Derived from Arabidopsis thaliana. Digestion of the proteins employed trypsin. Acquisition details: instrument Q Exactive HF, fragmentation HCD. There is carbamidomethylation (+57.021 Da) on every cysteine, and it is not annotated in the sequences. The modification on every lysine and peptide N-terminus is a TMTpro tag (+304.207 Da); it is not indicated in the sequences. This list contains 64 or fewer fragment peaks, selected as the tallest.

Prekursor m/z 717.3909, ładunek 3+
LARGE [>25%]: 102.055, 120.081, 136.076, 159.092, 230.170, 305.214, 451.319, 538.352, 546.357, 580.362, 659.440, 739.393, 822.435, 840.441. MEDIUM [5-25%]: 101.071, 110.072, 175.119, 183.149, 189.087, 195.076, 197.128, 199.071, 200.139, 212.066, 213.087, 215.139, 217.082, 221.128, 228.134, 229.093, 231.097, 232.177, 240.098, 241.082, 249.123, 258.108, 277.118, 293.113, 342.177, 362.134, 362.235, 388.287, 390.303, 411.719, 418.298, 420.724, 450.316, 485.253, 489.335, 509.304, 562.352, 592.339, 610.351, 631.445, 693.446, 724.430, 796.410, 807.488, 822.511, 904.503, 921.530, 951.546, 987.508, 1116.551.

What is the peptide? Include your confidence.
GFTETFEINNLEK, very strong

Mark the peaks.
451.319 y(1); 580.362 y(2); 693.446 y(3); 807.488 y(4); 921.530 y(5); 362.235 b(1); 509.304 b(2); 610.351 b(3); 739.393 b(4); 840.441 b(5); 987.508 b(6); 1116.551 b(7); 562.352 y(2)-H2O; 904.503 y(5)-NH3; 592.339 b(3)-H2O; 822.435 b(5)-H2O; 342.177 internal INN; 102.055 E immonium; 120.081 F immonium; 305.214 tag ion